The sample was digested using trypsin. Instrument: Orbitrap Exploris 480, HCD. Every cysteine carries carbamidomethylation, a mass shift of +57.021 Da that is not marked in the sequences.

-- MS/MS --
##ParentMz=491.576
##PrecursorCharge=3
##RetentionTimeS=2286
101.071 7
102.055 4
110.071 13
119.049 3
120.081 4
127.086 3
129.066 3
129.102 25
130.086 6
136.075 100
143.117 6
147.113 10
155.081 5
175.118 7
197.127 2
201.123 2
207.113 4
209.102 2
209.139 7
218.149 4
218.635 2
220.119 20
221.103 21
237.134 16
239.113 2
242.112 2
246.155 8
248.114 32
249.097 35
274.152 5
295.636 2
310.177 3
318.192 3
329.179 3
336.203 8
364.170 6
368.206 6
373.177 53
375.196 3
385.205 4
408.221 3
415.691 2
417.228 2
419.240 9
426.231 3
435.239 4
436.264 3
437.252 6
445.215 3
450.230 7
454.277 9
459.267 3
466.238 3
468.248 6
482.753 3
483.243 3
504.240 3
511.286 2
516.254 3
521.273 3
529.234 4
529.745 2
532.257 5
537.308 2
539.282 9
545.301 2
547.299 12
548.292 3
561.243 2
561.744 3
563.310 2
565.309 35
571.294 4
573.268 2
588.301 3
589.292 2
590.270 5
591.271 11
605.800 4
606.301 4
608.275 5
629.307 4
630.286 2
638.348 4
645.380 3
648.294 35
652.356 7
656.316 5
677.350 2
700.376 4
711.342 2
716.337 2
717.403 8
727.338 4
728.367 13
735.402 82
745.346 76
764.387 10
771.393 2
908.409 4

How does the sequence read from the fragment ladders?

The precursor, m/z 491.576 with charge state 3+, has neutral mass 1471.706 Da.

The y series goes from the C-terminus, and its starting value is water plus a proton (19.018):
y1 175.118: +156.100 = R
y2 246.155: +71.037 = A
y3 375.196: +129.041 = E
y4 504.240: +129.044 = E
y5 591.271: +87.031 = S
y6 648.294: +57.023 = G
y7 745.346: +97.052 = P
y8 908.409: +163.063 = Y
From: last y ion; to: whole peptide (MH+); difference: 564.30 = an unread stretch

b ladder, starting at 1.007 for a proton, read from the N-terminus:
b2 237.134: +236.127 = a mass that would fit H + V
b3 336.203: +99.069 = V
b4 437.252: +101.049 = T
b5 565.309: +128.057 = Q
b6 728.367: +163.058 = Y

These steps get as far as <gap 236.127>VTQYPGSEEAR, leaving the gaps open.

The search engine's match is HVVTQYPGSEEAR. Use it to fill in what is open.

- HV: calculated 236.127, observed 236.127
The peptide's calculated mass is 1471.706 Da.

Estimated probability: 99%
Fragment annotation: imm(Q) at 101.071; imm(E) at 102.055; imm(H) at 110.071; int. PG-CO at 127.086; imm(Y) at 136.075; int. PG at 155.081; y1 at 175.118; int. VT at 201.123; a2 at 209.139; b2 at 237.134; int. PGS at 242.112; y2 at 246.155; b5-H2O^2 at 274.152; b3-H2O at 318.192; int. VTQ at 329.179; b3 at 336.203; y7-H2O^2 at 364.170; y7^2 at 373.177; y3 at 375.196; b4-H2O at 419.240; b4 at 437.252; y4 at 504.240; b5-H2O at 547.299; b5 at 565.309; y5 at 591.271; y6-H2O at 630.286; y6 at 648.294; a6 at 700.376; b6-NH3 at 711.342; y7-H2O at 727.338; b6 at 728.367; y7 at 745.346; y8 at 908.409